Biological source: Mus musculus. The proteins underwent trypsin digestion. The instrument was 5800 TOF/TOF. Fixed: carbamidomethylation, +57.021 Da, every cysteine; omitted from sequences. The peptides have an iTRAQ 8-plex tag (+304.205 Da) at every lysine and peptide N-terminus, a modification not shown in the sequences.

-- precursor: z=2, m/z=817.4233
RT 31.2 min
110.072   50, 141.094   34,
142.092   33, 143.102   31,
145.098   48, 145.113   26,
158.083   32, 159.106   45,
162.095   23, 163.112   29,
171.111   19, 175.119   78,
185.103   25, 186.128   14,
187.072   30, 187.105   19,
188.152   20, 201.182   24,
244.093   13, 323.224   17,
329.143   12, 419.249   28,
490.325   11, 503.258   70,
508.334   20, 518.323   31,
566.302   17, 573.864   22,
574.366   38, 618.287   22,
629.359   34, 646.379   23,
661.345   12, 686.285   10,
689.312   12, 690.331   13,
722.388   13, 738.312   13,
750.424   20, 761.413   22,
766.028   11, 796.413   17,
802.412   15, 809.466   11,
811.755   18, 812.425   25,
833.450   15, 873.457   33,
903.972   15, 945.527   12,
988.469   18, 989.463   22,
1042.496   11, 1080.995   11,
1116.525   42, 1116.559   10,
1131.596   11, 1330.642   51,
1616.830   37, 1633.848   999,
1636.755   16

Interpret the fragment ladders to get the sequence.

At charge 2+, a precursor m/z of 817.4233 gives a neutral mass of 1632.832 Da.

y series, read from the C-terminus, beginning at water plus a proton (19.018):
y1 175.119: +156.101 = R
y ion 503.258: +328.139 = an open gap
y ion 618.287: +115.029 = D
y ion 689.312: +71.025 = A
y ion 802.412: +113.100 = L/I
y ion 873.457: +71.045 = A
y ion 988.469: +115.012 = D
y ion 1116.525: +128.056 = Q
Gap from the last y ion to MH+: 517.31 = maybe G + R, or N + V, after taking off the terminal +304.21; order not shown

With a proton (1.007) as the starting point, the b ladder from the N-terminus reads:
b1 419.249: +418.242 = N with the terminal +304.21
b2 518.323: +99.074 = V
b3 646.379: +128.056 = Q
b4 761.413: +115.034 = D
b6 945.527: +184.114 = maybe A + L/I; order not shown
b ion 1131.596: +186.069 = maybe W, or A + D, or E + G; order not shown

What the steps support is NVQDALAD{328.139}R; they leave the rest open. L stands for leucine or isoleucine, which have the same mass.

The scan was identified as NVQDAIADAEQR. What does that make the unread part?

328.139 Da is AEQ, whose residues add up to 328.138.
Calculated mass 1632.837 Da; observed 1632.832 Da.

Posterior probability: 99%
Fragment matches:
175.119  y1
503.258  y4
618.287  y5
689.312  y6
802.412  y7
873.457  y8
988.469  y9
1116.525  y10
419.249  b1
518.323  b2
646.379  b3
761.413  b4
945.527  b6
1131.596  b8
629.359  b3-NH3
490.325  a2
1633.848  precursor
989.463  y9 isotope